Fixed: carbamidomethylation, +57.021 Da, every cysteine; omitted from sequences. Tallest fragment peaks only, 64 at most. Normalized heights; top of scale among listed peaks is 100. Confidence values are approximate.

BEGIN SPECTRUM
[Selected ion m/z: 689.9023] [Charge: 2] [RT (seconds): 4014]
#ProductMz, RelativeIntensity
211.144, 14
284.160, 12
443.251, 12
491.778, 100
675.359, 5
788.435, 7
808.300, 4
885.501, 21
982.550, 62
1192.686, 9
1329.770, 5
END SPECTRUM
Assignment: SVPLPPLILNCR
Probability correct: 0.99
Theoretical neutral mass: 1377.7802 Da
Mass error: +7.1 ppm
Matched intensity: 94%
Bonds covered: 5 of 11
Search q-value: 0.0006
Observed mass: 1377.790 Da
Order taken from the database: S1-V2, P6-L7, I8-R12
Peak identities: [(491.778, "y8++"), (982.550, "y8+"), (885.501, "y7+"), (211.144, "int. PL"), (284.160, "b3+"), (443.251, "y7++"), (1192.686, "y10+"), (675.359, "y5+")]

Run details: Sample species: Homo sapiens. HEK293T cells stably expressing HER2, HA-tagged CB2R, or both, and wild-type cells, were used in co-immunoprecipitation proteomics to find proteins that interact with each receptor alone or with the HER2-CB2R heterodimer. The work belongs to a study of how CB2R loss drives trastuzumab resistance in HER2+ breast cancer. Sample conditions: strain: HEK293T; material: cells; genotype: HER2 overexpression. Digestion enzyme: trypsin. Fragmentation by HCD; spectra measured on Q Exactive.